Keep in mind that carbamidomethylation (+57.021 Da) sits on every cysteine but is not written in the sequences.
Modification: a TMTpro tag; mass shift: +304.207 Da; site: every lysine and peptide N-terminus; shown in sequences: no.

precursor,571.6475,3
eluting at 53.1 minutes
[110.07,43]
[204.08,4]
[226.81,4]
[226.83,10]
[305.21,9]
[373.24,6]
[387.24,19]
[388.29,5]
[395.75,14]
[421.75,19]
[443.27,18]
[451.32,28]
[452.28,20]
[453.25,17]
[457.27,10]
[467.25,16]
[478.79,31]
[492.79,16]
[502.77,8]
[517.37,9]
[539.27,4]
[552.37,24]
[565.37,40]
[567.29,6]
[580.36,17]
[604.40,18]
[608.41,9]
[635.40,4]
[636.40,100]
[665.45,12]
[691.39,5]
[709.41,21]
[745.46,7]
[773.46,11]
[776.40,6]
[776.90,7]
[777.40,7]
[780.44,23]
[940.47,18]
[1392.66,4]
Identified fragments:
  110.07 imm. H
  305.21 cleaved tag
  387.24 b4^2+
  451.32 y1
  452.28 b1
  467.25 b5^2+
  502.77 b6^2+
  539.27 y6^2+
  565.37 b2
  567.29 b7^2+
  580.36 y2
  608.41 a3
  636.40 b3
  691.39 y3-H2O
  709.41 y3
  745.46 a4
  773.46 b4
  780.44 y4
  940.47 y5
What it could be:
1) FLAHCAEEK (confidence 0.99)
Chemical formula: C64[13C]14H123N15[15N]4O21S
Precursor mass error: -0.4 ppm
Protein match: Iron-containing redox enzyme family protein (Bd2464, Q6MKD5)
Position in protein: 69-77

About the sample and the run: The sample was taken from Bdellovibrio bacteriovorus HD100. Cleaved with trypsin. Spectrometer: Orbitrap Fusion Lumos.